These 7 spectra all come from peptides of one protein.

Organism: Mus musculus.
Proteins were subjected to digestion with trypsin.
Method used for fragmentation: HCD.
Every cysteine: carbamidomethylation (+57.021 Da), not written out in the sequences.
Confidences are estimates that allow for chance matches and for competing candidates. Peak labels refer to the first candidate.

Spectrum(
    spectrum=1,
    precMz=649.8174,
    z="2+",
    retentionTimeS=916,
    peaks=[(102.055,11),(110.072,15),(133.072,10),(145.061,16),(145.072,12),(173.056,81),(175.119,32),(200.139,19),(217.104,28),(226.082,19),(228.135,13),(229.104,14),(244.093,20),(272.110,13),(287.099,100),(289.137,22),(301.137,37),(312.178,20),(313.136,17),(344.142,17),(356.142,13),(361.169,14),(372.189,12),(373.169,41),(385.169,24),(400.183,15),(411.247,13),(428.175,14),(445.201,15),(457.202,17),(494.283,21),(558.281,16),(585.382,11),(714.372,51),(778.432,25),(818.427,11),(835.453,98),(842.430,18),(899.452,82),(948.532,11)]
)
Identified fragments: y1 (175.119) | y2 (312.178) | y3 (411.247) | y4 (558.281) | y6 (714.372) | y7 (842.430) | y8 (899.452) | b1 (173.056) | b2 (287.099) | b3 (400.183) | b4 (457.202) | y4-CH4SO (494.283) | y7-CH4SO (778.432) | y8-CH4SO (835.453) | y9-CH4SO (948.532) | a1 (145.061) | a3 (372.189) | internal NL-CO (200.139) | internal NL (228.135) | imm(E) (102.055) | imm(H) (110.072)
Best hit: (carb)-ENLGQGVM(ox)VHR
ID confidence: fairly confident, 90%

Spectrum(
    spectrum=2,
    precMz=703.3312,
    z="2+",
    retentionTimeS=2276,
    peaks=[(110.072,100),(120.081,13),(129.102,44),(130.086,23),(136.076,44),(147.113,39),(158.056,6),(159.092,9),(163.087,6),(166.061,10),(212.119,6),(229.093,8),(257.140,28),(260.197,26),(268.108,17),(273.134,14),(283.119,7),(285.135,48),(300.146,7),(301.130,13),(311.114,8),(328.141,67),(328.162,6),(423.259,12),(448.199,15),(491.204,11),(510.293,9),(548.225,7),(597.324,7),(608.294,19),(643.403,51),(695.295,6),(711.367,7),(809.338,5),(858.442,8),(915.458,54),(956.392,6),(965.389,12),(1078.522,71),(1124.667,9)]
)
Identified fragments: y1 (147.113) | y2 (260.197) | y3 (423.259) | y4 (510.293) | y5 (597.324) | y6 (711.367) | y7 (858.442) | y8 (915.458) | y9 (1078.522) | y10 2+ (608.294) | b2 (328.141) | b3 (491.204) | b4 (548.225) | b5 (695.295) | b6 (809.338) | y1-H2O (129.102) | y1-NH3 (130.086) | b8-H2O (965.389) | a1 (163.087) | a2 (300.146) | internal HY-CO (273.134) | internal HY (301.130) | imm(H) (110.072) | imm(F) (120.081) | imm(Y) (136.076)
Best hit: (carb)-FHYGFNSSYLK
ID confidence: fairly confident, 90%

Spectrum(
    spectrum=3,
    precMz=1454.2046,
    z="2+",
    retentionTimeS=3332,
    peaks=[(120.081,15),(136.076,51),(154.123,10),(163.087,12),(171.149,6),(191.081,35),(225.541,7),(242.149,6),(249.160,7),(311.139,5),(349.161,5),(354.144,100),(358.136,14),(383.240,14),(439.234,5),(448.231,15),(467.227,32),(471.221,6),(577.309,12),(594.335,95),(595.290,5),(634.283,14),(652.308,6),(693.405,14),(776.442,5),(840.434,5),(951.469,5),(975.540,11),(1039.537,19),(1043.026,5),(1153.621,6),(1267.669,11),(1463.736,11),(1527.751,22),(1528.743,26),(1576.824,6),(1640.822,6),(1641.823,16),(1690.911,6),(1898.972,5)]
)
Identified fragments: y3 (383.240) | y5 (594.335) | y6 (693.405) | y7 (840.434) | y9 (1039.537) | y13 (1527.751) | y14 (1640.822) | b1 (191.081) | b2 (354.144) | b3 (467.227) | b4 (595.290) | b5 (652.308) | y5-NH3 (577.309) | y7-CH4SO (776.442) | y8-NH3 (951.469) | y9-CH4SO (975.540) | y13-CH4SO (1463.736) | y14-CH4SO (1576.824) | a1 (163.087) | a3 (439.234) | internal IQ (242.149) | internal PNH (349.161) | internal QGGD (358.136) | internal VPNH (448.231) | imm(F) (120.081) | imm(Y) (136.076) | y13 iso1 (1528.743)
Best hit: (carb)-FYIQGGDWGSLICTNIAQM(ox)VPNHVK
ID confidence: fairly confident, 90%

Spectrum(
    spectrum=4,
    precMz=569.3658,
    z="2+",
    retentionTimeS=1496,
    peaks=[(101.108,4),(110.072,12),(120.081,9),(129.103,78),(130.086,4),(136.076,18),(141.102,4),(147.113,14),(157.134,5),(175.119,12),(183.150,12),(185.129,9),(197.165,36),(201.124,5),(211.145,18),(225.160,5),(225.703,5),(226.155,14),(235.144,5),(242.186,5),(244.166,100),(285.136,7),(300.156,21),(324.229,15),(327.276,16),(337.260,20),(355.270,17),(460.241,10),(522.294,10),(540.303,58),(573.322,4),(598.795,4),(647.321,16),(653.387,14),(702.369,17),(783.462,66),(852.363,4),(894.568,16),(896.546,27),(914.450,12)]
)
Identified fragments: y1 (147.113) | y2 (244.166) | y4 (460.241) | y5 (573.322) | y7 (783.462) | y8 (896.546) | b2 (242.186) | b3 (355.270) | b8 (894.568) | y1-H2O (129.103) | y1-NH3 (130.086) | y2-H2O (226.155) | b2-NH3 (225.160) | b3-H2O (337.260) | a1 (101.108) | a3 (327.276) | internal IP-CO (183.150) | internal IP (211.145) | internal IIP (324.229) | internal PLLTD (540.303)
Best hit: KIIPLLTDPK
ID confidence: confident, 99%

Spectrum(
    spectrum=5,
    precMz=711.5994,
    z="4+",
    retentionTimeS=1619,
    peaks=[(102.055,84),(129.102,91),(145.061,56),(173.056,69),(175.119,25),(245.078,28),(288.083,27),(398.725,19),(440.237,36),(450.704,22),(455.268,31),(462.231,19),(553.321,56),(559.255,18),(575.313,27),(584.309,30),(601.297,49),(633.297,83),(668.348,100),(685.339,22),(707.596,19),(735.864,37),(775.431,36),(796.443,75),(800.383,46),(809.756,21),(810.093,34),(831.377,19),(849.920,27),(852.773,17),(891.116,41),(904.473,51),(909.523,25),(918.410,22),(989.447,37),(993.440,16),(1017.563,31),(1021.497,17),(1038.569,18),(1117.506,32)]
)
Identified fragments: y1 (175.119) | y3 (440.237) | y4 (553.321) | y5 (668.348) | y6 (796.443) | y6 2+ (398.725) | y7 (909.523) | y7 2+ (455.268) | y8 (1038.569) | y9 2+ (584.309) | y11 2+ (685.339) | y12 2+ (735.864) | y13 2+ (800.383) | y14 2+ (849.920) | y20 3+ (809.756) | y21 3+ (852.773) | y22 3+ (891.116) | b1 (173.056) | b2 (288.083) | a1 (145.061) | internal DE (245.078) | imm(E) (102.055) | y20 3+ iso1 (810.093)
Best hit: (carb)-EDESIRPFKVETSDEEIKDLHQR
ID confidence: fairly confident, 85%

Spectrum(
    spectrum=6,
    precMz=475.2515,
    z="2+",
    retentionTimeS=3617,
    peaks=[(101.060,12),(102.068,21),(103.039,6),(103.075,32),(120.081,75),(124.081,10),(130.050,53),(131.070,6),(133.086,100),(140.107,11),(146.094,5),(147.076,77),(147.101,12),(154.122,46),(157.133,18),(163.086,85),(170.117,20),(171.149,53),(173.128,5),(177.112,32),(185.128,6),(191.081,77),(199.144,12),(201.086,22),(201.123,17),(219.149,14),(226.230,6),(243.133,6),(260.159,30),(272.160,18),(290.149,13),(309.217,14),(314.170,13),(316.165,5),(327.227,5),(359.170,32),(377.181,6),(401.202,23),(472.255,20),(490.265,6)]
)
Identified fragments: y1 (147.076) | y2 (260.159) | b1 (191.081) | b2 (290.149) | b3 (377.181) | b4 (490.265) | y1-NH3 (130.050) | y2-NH3 (243.133) | b3-H2O (359.170) | b4-H2O (472.255) | a1 (163.086) | internal LA-CO (157.133) | internal SL-CO (173.128) | internal LA (185.128) | internal AE (201.086) | internal SL (201.123) | internal SLA (272.160) | internal LAE (314.170) | internal SLAE (401.202) | imm(F) (120.081)
Best hit: (carb)-FVSLAELQ
ID confidence: fairly confident, 90%

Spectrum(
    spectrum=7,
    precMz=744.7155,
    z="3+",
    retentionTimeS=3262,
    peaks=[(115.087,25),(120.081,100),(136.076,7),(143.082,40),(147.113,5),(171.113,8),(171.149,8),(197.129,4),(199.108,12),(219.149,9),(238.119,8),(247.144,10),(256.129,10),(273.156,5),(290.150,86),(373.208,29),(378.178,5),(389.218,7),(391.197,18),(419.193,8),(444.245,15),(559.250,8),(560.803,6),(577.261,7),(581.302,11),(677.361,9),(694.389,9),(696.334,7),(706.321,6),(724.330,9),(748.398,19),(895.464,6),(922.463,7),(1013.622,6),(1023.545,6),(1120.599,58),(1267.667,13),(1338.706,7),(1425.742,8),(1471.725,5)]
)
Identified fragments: y1 (147.113) | y3 (373.208) | y4 (444.245) | y5 (581.302) | y6 (694.389) | y9 (1023.545) | y10 (1120.599) | y10 2+ (560.803) | y11 (1267.667) | y12 (1338.706) | y13 (1425.742) | y17 2+ (922.463) | b1 (143.082) | b2 (290.150) | b3 (389.218) | y6-NH3 (677.361) | a1 (115.087) | internal PT-CO (171.113) | internal VP (197.129) | internal PT (199.108) | internal FV-CO (219.149) | internal PTG-H2O (238.119) | internal FV (247.144) | internal PTG (256.129) | internal PTGY (419.193) | internal PTGYSA (577.261) | imm(F) (120.081) | imm(Y) (136.076)
Best hit: (carb)-VFVPTGYSAFPSEILHAPEK
ID confidence: fairly confident, 85%

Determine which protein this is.
Epoxide hydrolase 1 (Ephx1, Q9D379).

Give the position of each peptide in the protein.
EDESIRPFKVETSDEEIKDLHQR (44-66), FHYGFNSSYLK (81-91), KIIPLLTDPK (159-168), FYIQGGDWGSLICTNIAQMVPNHVK (220-244), ENLGQGVMVHR (376-386), VFVPTGYSAFPSEILHAPEK (392-411), FVSLAELQ (448-455).

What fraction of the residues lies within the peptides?
The peptides include 108 of the 455 residues of the protein (24%).